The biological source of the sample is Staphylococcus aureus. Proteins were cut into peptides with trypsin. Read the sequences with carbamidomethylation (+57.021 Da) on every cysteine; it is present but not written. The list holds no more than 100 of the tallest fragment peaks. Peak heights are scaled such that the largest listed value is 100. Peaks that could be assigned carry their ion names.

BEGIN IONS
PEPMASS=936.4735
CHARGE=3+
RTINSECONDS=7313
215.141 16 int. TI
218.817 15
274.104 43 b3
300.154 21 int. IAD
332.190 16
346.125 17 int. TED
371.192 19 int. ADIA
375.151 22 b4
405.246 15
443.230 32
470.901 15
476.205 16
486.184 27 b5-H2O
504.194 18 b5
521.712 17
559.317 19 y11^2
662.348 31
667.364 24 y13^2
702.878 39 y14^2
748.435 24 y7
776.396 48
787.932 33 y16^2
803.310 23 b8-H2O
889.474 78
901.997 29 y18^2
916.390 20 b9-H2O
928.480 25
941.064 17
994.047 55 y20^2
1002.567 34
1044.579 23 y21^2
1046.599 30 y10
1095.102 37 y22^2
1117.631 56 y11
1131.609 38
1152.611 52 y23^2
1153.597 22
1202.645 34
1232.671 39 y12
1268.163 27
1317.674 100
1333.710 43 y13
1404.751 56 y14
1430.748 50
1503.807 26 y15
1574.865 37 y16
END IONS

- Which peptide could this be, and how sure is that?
  SGETEDTTIADIAVATN[Deamidated]AGQIKTGSLSR
Posterior probability: 0.99
Could also be: nothing close

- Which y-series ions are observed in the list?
  y7, y10, y11, y12, y13, y14, y15, y16, y18, y20, y21, y22 and y23.